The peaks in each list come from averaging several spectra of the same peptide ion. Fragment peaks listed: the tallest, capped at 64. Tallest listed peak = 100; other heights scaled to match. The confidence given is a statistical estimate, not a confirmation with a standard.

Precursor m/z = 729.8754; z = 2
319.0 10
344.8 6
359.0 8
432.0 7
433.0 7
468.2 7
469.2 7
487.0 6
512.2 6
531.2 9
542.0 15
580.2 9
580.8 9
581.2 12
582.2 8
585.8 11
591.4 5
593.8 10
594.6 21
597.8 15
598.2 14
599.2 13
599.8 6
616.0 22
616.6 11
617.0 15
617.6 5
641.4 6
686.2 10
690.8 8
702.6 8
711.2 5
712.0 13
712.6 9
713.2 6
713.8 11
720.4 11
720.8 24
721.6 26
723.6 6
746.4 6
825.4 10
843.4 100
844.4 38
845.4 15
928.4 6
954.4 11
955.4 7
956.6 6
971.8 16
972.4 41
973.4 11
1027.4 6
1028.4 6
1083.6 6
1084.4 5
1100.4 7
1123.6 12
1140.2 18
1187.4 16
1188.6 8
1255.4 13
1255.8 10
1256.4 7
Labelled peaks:
m/z 319.0: y3
m/z 432.0: y4
m/z 531.2: y5
m/z 746.4: y7
m/z 843.4: y8
m/z 972.4: y9
m/z 1100.4: y10
m/z 1187.4: y11
m/z 359.0: b4
m/z 616.0: b6
m/z 928.4: b9
m/z 1027.4: b10
m/z 1255.4: b12
m/z 825.4: y8-H2O
m/z 954.4: y9-H2O
m/z 469.2: b5-H2O
m/z 598.2: b6-H2O
m/z 720.8: parent-H2O++
m/z 844.4: y8 isotope
m/z 973.4: y9 isotope
m/z 1188.6: y11 isotope
Proposed sequence: TGISQEPSQVIDGK
Probability correct: 0.99
Formula: C61H103N17O24
Monoisotopic mass: 1457.7362 Da
Share of listed intensity explained: 47%
Bonds covered: 9 of 13
Order not fixed by the main ion series: T1-I3, S8-Q9, G13-K14

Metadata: The biological material was derived from Danio rerio. MS/MS fragmentation: CID. Fragment m/z values are accurate only to about 0.5.